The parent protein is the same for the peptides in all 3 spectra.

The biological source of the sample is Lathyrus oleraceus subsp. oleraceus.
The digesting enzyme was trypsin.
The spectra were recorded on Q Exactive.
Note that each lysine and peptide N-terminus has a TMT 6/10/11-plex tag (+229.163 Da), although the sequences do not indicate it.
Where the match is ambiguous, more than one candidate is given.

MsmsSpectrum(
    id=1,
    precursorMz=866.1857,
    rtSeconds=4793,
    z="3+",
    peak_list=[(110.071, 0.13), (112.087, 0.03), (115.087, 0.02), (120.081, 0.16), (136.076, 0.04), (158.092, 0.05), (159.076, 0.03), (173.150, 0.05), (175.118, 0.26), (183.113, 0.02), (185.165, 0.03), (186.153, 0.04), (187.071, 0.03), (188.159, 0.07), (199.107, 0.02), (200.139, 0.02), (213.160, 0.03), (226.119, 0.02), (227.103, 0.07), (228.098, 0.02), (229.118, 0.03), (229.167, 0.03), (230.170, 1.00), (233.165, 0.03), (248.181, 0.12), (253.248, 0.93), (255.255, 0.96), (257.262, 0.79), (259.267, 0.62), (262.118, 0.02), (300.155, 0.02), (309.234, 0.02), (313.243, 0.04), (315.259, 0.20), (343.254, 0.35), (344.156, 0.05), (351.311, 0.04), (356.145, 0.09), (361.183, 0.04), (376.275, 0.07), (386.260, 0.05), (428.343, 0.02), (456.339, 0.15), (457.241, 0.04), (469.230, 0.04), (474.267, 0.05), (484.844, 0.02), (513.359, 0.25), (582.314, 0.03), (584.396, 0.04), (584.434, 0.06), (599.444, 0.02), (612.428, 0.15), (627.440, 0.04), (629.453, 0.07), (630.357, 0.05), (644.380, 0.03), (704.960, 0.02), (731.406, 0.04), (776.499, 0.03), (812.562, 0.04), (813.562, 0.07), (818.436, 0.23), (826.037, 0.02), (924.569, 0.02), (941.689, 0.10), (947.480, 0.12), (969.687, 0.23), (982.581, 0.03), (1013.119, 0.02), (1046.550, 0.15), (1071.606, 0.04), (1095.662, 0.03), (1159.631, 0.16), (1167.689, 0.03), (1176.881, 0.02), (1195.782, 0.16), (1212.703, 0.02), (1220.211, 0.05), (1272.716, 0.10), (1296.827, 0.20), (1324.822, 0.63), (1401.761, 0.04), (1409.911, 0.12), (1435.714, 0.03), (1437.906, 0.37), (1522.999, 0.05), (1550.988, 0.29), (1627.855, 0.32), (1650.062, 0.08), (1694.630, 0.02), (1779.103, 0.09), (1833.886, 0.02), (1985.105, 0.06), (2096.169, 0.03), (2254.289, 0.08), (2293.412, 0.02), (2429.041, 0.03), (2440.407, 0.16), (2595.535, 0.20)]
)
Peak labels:
y1 175.12
y3 361.18
y4 474.27
y6 630.36
y7 731.41
y8 818.44
y9 947.48
y10 1046.55
y11 1159.63
y12 1272.72
y13 1401.76
y15 1627.86
y16 1985.11
y19 2254.29
b1 343.25
b2 456.34
b3 513.36
b4 612.43
b5 969.69
b7 1195.78
b8 1324.82
b9 1437.91
b10 1550.99
b11 1650.06
b12 1779.10
y1-17 158.09
y3-17 344.16
y4-17 457.24
b13-18(2+) 924.57
a1 315.26
a2 428.34
a4 584.43
a5 941.69
a8 1296.83
a9 1409.91
a10 1523.00
internal IGE 300.16
internal PEE 356.15
internal PEEI 469.23
internal PEEIL 582.31
internal LGVK 627.44
imm(R-17) 112.09
intact tag 230.17
Putative IDs:
1. LLGVKPEEILVESTGVIGER (0.99)

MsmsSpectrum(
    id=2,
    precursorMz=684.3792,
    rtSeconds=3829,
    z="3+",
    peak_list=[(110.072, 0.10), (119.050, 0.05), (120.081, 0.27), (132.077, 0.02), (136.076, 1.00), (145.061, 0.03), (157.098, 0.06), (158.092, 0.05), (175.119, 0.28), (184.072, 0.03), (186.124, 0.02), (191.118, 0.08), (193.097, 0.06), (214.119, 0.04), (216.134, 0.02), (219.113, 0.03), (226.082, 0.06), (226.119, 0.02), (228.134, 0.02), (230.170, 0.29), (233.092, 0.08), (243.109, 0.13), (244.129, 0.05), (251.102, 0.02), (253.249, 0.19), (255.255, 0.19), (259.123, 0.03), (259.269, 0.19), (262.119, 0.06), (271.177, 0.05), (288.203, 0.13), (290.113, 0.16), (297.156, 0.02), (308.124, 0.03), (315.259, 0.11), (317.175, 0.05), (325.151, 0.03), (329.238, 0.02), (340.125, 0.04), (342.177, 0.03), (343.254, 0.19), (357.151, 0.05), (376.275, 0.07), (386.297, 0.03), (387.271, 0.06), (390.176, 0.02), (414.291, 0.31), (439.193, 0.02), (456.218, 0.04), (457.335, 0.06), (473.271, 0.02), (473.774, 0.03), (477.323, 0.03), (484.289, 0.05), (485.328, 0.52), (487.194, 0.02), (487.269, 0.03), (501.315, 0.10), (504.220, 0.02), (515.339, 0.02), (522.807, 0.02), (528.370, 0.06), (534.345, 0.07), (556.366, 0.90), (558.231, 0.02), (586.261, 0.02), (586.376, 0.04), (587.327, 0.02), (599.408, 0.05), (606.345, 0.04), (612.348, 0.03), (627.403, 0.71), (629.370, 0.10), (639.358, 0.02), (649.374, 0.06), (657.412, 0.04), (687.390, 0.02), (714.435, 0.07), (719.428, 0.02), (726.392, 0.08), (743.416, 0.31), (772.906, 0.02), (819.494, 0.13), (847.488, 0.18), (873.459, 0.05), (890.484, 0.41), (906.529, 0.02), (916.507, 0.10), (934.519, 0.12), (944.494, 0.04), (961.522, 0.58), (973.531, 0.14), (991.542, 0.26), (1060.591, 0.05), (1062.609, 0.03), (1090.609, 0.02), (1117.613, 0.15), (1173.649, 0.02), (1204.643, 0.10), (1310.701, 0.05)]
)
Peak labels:
y1 175.12
y2 288.20
y3 387.27
y4 501.32
y5 629.37
y6 743.42
y7 890.48
y8 961.52
y9 1060.59
y10 1117.61
y11 1204.64
b1 343.25
b2 414.29
b3 485.33
b4 556.37
b5 627.40
b7 847.49
b8 934.52
b9 991.54
b10 1090.61
y1-17 158.09
y2-17 271.18
y4-17 484.29
y5-17 612.35
y6-17 726.39
y7-17 873.46
y8-17 944.49
b8-18 916.51
b9-18 973.53
a1 315.26
a2 386.30
a3 457.34
a4 528.37
a5 599.41
a7 819.49
a8 906.53
a10 1062.61
internal SG 145.06
internal GV 157.10
internal NV-28 186.12
internal AF-28 191.12
internal NV 214.12
internal AF 219.11
internal SGV-18 226.12
internal GVA 228.13
internal YS-18 233.09
internal NQ 243.11
internal SGV 244.13
internal YS 251.10
internal FN 262.12
internal GYS-18 290.11
internal GYS 308.12
internal QNV 342.18
internal NQN 357.15
internal FNQ 390.18
internal NQNV 456.22
internal FNQN 504.22
imm(F) 120.08
imm(Y) 136.08
intact tag 230.17
Putative IDs:
1. IAAAAGYSGVAFNQNVLR (0.99)

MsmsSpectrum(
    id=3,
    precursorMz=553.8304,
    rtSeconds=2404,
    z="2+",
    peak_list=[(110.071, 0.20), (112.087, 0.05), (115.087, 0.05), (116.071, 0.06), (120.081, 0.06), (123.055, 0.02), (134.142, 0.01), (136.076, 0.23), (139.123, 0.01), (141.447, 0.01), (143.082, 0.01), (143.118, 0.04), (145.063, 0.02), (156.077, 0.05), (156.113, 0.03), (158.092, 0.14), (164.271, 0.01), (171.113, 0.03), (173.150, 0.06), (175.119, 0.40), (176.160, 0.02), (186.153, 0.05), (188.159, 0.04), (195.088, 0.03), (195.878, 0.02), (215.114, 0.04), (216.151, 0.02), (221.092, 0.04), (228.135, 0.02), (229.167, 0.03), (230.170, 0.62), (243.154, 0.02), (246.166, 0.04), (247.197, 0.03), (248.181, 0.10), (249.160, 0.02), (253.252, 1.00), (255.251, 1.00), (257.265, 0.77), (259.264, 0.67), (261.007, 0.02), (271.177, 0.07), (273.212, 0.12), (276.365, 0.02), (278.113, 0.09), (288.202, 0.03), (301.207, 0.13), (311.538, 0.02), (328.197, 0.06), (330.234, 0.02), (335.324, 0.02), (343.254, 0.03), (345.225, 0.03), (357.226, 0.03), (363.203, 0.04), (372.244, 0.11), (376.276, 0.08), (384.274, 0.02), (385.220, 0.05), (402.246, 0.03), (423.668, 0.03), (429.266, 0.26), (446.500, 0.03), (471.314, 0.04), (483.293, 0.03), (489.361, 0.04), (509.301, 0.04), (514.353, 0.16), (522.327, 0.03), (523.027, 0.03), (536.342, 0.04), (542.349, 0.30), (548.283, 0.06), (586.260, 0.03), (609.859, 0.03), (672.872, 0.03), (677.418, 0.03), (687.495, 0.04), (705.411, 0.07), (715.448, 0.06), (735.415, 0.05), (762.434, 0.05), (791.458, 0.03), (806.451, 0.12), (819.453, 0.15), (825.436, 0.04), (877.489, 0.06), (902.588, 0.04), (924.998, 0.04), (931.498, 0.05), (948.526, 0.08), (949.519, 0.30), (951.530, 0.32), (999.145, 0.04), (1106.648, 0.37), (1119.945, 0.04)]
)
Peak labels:
y1 175.12
y2 288.20
y3 345.23
y4 402.25
y7 735.42
y8 806.45
b1 301.21
b2 372.24
b3 429.27
b4 542.35
b5 705.41
b6 762.43
b7 819.45
y1-17 158.09
y2-17 271.18
y3-17 328.20
y4-17 385.22
y5-17 548.28
a1 273.21
a4 514.35
a5 677.42
a7 791.46
parent 1106.65
internal GGL 228.14
internal YGG 278.11
imm(R-17) 112.09
imm(Y) 136.08
intact tag 230.17
Putative IDs:
1. AAGIYGGLR (0.99)

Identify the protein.
glutamate N-acetyltransferase (KIW84_061833, A0A9D4W3I3, Pisum sativum).

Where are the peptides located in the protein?
AAGIYGGLR (107-115), LLGVKPEEILVESTGVIGER (193-212), IAAAAGYSGVAFNQNVLR (415-432).

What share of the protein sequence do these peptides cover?
In residues: 47 of 501, or 9%.